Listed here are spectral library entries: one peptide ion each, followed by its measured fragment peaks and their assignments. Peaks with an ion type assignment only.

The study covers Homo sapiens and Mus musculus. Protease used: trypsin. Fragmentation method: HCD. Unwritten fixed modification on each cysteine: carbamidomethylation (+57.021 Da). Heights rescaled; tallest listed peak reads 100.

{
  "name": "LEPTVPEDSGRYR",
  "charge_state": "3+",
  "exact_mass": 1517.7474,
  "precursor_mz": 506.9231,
  "ions": [[102.055, 23, "immonium E"], [112.088, 13, "immonium R-NH3"], [136.076, 30, "immonium Y"], [158.093, 10, "y1-NH3"], [175.119, 32, "y1"], [215.139, 60, "a2"], [243.134, 20, "b2"], [280.165, 17, "internal-PTV-H2O"], [298.177, 10, "internal-PTV"], [319.672, 19, "y5^2+"], [377.188, 8, "y6^2+"], [426.213, 23, "y11^3+"], [490.233, 100, "y8^2+"], [539.767, 28, "y9^2+"], [590.291, 39, "y10^2+"], [638.333, 11, "y5"], [638.817, 75, "y11^2+"], [962.432, 10, "y8-NH3"]]
}
Chance of being right: 99%

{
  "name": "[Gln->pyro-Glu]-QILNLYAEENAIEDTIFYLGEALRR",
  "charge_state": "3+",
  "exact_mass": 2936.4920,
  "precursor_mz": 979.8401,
  "ions": [[120.081, 3, "immonium F"], [136.076, 11, "immonium Y"], [175.119, 15, "y1"], [197.128, 5, "a2"], [200.139, 17, "internal-LN-CO"], [228.134, 78, "internal-LN"], [235.107, 3, "internal-YA"], [310.212, 6, "a3"], [338.207, 38, "b3"], [341.218, 7, "internal-ILN"], [391.197, 4, "internal-NLY"], [424.255, 17, "a4"], [452.250, 64, "b4"], [515.340, 6, "y4"], [537.339, 7, "a5"], [565.334, 100, "b5"], [669.879, 35, "y11^2+"], [701.407, 3, "y6"], [711.373, 4, "b6-NH3"], [727.392, 8, "y12^2+"], [791.913, 6, "y13^2+"], [797.464, 3, "y7-NH3"], [848.457, 8, "y14^2+"], [883.973, 8, "y15^2+"], [932.482, 3, "y16-NH3^2+"], [940.996, 18, "y16^2+"], [960.524, 4, "y8-NH3"], [996.515, 6, "y17-H2O^2+"], [1005.518, 24, "y17^2+"], [1061.037, 7, "y18-H2O^2+"], [1070.040, 39, "y18^2+"], [1096.553, 4, "y19-H2O^2+"], [1097.052, 7, "y19-NH3^2+"], [1105.558, 97, "y19^2+"], [1178.093, 5, "y20-H2O^2+"], [1178.581, 10, "y20-NH3^2+"], [1187.091, 88, "y20^2+"], [1243.636, 16, "y21^2+"], [1300.656, 3, "y22^2+"], [1338.752, 7, "y11"], [1565.805, 3, "y13-NH3"]]
}
Chance of being right: 99%